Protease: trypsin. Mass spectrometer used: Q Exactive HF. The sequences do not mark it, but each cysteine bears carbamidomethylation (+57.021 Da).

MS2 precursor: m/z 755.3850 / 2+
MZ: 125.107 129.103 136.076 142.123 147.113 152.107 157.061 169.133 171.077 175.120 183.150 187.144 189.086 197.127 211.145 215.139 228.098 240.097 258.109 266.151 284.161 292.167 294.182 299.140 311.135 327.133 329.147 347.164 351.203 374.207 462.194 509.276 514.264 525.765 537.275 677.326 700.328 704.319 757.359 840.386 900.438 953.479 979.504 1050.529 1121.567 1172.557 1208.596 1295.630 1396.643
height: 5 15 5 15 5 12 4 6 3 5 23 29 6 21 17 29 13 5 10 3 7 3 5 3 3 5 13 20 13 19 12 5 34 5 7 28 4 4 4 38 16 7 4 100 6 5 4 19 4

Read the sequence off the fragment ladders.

The uncharged mass of the precursor at m/z 755.3850 (2+) is 1508.755 Da.

y ladder from the C-terminus, baseline water + proton = 19.018:
y1 147.113: +128.095 = K
y2 294.182: +147.069 = F
y3 351.203: +57.021 = G
y4 514.264: +163.061 = Y
y5 677.326: +163.062 = Y
y6 840.386: +163.060 = Y
y7 953.479: +113.093 = L/I
y8 1050.529: +97.050 = P
y9 1121.567: +71.038 = A
y10 1208.596: +87.029 = S
y11 1295.630: +87.034 = S
Remainder from the last y ion to MH+: 214.13 = a gap, perhaps L/I + T

What the steps support is <gap 214.13>SSAPLYYYGFK; they leave the rest open. Read L as L or I.

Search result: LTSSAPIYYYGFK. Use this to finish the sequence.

214.13 = LT (calculated 214.132)
Peptide mass: 1508.755 Da (calculated).

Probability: 0.99
Fragment annotation:
y(1)-18: 129.10
immonium Y: 136.08
y(1): 147.11
int(TS-18): 171.08
int(PI-28): 183.15
a(2): 187.14
int(TS): 189.09
b(2)-18: 197.13
int(PI): 211.15
b(2): 215.14
b(3)-18: 284.16
y(2): 294.18
int(YY-28): 299.14
int(YY): 327.13
y(3): 351.20
int(PIY): 374.21
y(4): 514.26
y(8)^2+: 525.77
y(5): 677.33
int(PIYYYG): 757.36
y(6): 840.39
y(7): 953.48
y(8): 1050.53
y(9): 1121.57
y(10): 1208.60
y(11): 1295.63